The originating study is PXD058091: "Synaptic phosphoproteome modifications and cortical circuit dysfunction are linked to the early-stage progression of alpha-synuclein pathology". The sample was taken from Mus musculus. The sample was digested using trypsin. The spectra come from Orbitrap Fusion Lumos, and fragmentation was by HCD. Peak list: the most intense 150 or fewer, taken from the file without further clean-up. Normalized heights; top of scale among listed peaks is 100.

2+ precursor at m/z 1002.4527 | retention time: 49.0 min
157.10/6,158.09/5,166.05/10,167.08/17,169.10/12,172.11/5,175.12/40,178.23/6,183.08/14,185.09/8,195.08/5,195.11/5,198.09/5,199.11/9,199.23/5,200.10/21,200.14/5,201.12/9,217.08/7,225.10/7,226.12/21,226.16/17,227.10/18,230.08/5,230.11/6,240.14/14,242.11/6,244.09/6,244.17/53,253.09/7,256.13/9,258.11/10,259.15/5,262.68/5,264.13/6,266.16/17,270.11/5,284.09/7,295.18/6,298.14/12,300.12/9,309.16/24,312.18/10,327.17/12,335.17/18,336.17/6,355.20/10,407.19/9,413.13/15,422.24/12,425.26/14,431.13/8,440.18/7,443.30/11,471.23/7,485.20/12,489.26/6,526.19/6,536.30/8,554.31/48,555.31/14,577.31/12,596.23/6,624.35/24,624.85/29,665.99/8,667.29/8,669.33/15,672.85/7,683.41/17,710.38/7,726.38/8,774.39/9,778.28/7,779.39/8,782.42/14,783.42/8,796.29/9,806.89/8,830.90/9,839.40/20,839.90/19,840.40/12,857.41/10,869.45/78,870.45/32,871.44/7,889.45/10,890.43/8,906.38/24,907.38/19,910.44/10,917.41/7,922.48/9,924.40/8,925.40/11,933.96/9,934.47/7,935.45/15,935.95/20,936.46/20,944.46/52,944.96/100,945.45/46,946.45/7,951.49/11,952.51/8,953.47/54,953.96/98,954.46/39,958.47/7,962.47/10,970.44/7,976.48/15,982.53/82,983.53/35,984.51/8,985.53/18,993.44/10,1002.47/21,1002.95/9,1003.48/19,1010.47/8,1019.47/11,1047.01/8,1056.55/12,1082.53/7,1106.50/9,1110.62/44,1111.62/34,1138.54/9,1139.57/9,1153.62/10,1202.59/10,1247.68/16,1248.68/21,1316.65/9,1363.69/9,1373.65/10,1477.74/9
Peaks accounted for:
* 175.12 = y1 +R
* 312.18 = y2 +H
* 425.26 = y3 +L
* 554.31 = y4 +E
* 669.33 = y5 +D
* 782.42 = y6 +L
* 869.45 = y7 +S
* 982.53 = y8 +L
* 1110.62 = y9 +K
* 1247.68 = y10 +H
* 624.35 = y10 2+
* 1477.74 = y12 +DD
* 158.09 = y1-NH3
* 536.30 = y4-H2O
* 672.85 = y11-H2O 2+
* 839.40 = y14-H3PO4 2+
* 298.14 = b3-H3PO4
* 796.29 = b7-H3PO4
* 906.38 = b15-H2O 2+
* 201.12 = a2
* 953.47 = prec-H3PO4 2+
* 993.44 = prec-H2O 2+
* 555.31 = y4 iso1
* 624.85 = y10 2+ iso1
* 783.42 = y6 iso1
* 839.90 = y14-H3PO4 2+ iso1
* 840.40 = y14-H3PO4 2+ iso2
* 870.45 = y7 iso1
* 953.96 = prec-H3PO4 2+ iso1
* 954.46 = prec-H3PO4 2+ iso2
* 983.53 = y8 iso1
* 1248.68 = y10 iso1
Candidates:
- EVS[Phospho]MDDHKLSLDELHR (very strong)
Theoretical neutral mass: 2002.8820 Da; Mass error: +4.4 ppm; Share of listed intensity explained: 39%; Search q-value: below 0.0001; Protein: Sodium/potassium-transporting ATPase subunit alpha-1 (Atp1a1, Q8VDN2); Protein's organism: Mus musculus; Measured neutral mass: 2002.891 Da